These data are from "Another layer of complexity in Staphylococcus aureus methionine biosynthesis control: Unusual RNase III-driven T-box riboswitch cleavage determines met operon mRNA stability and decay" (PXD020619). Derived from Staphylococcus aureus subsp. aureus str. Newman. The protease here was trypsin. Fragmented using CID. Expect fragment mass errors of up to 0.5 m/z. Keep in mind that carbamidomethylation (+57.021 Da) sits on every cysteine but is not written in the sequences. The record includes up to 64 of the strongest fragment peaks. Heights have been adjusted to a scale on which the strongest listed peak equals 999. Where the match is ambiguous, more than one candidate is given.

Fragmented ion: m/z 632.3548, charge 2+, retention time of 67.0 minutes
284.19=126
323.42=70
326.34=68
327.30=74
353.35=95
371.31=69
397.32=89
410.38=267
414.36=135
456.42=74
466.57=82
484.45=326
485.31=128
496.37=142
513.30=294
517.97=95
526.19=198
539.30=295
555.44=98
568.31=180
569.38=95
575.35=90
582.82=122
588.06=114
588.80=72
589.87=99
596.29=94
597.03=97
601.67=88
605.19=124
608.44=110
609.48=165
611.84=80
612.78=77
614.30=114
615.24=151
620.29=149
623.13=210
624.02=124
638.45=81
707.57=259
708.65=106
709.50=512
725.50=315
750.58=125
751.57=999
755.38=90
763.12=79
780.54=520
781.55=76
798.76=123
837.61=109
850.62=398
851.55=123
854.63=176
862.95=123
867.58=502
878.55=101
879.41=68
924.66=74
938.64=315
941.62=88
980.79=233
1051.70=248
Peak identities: 323.42 [y3 +PAK(+8)], 410.38 [y4 +S], 539.30 [y5 +E], 638.45 [y6 +V], 751.57 [y7 +I], 850.62 [y8 +V], 597.03 [y11^2 +DNL], 414.36 [b4], 513.30 [b5 +V], 725.50 [b7 +IV], 854.63 [b8 +E], 941.62 [b9 +S], 284.19 [b3-NH3], 397.32 [b4-NH3], 496.37 [b5-NH3], 608.44 [b6-H2O], 609.48 [b6-NH3], 707.57 [b7-H2O], 837.61 [b8-NH3], 924.66 [b9-NH3], 708.65 [b7-H2O M+1], 851.55 [y8 M+1]
Peptide call: ADNLVIVESPAK(+8)
Match confidence: very high, 99%
Other contenders: n/a
Modified residues: a heavy SILAC label on K12
Calculated mass: 1262.6962 Da
Error: -0.9 ppm
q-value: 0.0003
Neutral mass: 1262.695 Da